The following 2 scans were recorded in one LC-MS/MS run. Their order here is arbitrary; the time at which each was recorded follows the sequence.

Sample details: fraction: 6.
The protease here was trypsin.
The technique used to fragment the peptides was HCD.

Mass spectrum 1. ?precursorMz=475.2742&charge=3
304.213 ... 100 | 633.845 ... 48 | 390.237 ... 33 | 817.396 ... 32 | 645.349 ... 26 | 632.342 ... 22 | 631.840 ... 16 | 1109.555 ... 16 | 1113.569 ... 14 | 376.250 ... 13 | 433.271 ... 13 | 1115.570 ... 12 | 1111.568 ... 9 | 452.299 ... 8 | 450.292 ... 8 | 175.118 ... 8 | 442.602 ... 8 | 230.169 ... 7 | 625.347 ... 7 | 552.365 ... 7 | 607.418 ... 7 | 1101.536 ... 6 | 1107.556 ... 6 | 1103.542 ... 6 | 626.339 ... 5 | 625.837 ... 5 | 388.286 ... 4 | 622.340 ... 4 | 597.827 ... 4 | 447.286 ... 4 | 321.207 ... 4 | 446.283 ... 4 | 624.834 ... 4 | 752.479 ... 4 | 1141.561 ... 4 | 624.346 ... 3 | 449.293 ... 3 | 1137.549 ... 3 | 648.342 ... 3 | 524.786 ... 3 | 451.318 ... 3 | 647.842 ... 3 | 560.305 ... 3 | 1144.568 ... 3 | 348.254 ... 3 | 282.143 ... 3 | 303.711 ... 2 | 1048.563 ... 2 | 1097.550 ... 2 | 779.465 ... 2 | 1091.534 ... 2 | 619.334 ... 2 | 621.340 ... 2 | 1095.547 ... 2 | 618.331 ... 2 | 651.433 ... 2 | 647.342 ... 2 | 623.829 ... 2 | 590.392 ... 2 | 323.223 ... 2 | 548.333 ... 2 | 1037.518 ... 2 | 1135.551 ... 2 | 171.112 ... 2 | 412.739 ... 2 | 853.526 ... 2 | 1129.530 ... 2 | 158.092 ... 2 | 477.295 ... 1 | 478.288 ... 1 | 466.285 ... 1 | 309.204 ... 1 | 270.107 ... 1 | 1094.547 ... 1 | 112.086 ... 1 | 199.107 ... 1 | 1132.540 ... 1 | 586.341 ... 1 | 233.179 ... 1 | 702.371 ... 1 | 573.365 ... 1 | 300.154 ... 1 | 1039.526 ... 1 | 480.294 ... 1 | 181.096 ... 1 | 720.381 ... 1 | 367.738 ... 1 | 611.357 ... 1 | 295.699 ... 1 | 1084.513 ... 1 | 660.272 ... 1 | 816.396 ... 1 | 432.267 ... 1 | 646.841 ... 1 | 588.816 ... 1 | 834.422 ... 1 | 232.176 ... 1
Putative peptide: (+304.21)-AGPDGDK(+304.21)R [0.98]
Assigned peaks: 112.086 immonium R-NH3 | 158.092 y1-NH3 | 175.118 y1 | 270.107 internal GPD | 295.699 y2-NH3²⁺ | 304.213 y2²⁺ | 348.254 a1 | 376.250 b1 | 390.237 y4²⁺ | 433.271 b2 | 524.786 y7²⁺ | 548.333 internal DK(+304.21) | 590.392 y2-NH3 | 607.418 y2 | 625.347 b7²⁺ | 645.349 b4 | 702.371 b5 | 720.381 internal DGDK(+304.21) | 779.465 y4 | 817.396 b6 | 1048.563 y7
Retention time: 26.2 min

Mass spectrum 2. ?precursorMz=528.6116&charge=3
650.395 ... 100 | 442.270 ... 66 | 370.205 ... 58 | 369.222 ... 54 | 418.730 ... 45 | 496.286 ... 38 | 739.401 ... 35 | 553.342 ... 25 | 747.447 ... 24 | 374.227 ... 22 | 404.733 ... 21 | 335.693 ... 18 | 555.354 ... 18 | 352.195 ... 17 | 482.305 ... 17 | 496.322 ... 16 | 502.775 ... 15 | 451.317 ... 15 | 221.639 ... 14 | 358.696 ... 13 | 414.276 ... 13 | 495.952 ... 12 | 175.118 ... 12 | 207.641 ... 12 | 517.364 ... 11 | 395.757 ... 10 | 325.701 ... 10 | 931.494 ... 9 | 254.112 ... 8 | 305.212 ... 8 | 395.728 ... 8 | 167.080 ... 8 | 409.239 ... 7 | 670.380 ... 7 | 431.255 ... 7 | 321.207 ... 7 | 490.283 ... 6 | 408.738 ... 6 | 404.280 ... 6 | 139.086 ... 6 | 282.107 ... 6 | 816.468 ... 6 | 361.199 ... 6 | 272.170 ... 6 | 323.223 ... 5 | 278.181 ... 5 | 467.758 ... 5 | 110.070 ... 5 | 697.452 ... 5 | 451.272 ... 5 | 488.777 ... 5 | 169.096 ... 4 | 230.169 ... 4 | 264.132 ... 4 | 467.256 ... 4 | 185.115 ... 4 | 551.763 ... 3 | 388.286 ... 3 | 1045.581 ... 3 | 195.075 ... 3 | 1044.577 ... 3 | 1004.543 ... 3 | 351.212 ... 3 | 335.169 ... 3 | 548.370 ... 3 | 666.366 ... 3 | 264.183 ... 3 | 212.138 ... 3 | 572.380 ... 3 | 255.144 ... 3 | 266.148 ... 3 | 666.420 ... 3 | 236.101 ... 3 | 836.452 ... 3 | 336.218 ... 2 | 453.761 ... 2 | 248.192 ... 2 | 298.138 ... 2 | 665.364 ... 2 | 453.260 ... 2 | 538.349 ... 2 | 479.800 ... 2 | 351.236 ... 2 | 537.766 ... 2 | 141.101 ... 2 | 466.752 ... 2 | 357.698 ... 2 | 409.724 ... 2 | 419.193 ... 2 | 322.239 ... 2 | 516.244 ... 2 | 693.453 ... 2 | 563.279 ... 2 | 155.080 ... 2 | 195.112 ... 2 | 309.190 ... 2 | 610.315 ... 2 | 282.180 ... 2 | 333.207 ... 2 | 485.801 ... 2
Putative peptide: (+304.21)-HLDS(+79.97)PPAIPPR [0.99]
Assigned peaks: 110.070 immonium H | 141.101 internal PA-CO | 169.096 internal PA | 175.118 y1 | 185.115 y3²⁺ | 195.112 internal PP | 221.639 b1²⁺ | 255.144 y2-NH3 | 266.148 internal PPA | 272.170 y2 | 278.181 b2²⁺ | 282.180 internal PAI | 305.212 tag ion | 325.701 y6²⁺ | 335.693 b3²⁺ | 351.212 y3-H2O | 352.195 y3-NH3 | 369.222 y3 | 370.205 b4-H3PO4²⁺ | 374.227 y7²⁺ | 408.738 y8-H3PO4²⁺ | 414.276 a1 | 418.730 b5-H3PO4²⁺ | 419.193 b4²⁺ | 442.270 b1 | 467.256 b6-H3PO4²⁺ | 482.305 y4 | 495.952 precursor-H3PO4³⁺ | 502.775 b7-H3PO4²⁺ | 516.244 b6²⁺ | 551.763 b7²⁺ | 553.342 y5 | 555.354 b2 | 650.395 y6 | 670.380 b3 | 739.401 b4-H3PO4 | 747.447 y7 | 816.468 y8-H3PO4 | 836.452 b5-H3PO4 | 931.494 y9-H3PO4 | 1004.543 b7-H3PO4 | 1044.577 y10-H3PO4 | 1045.581 y10-H3PO4 13C
Retention time: 77.0 min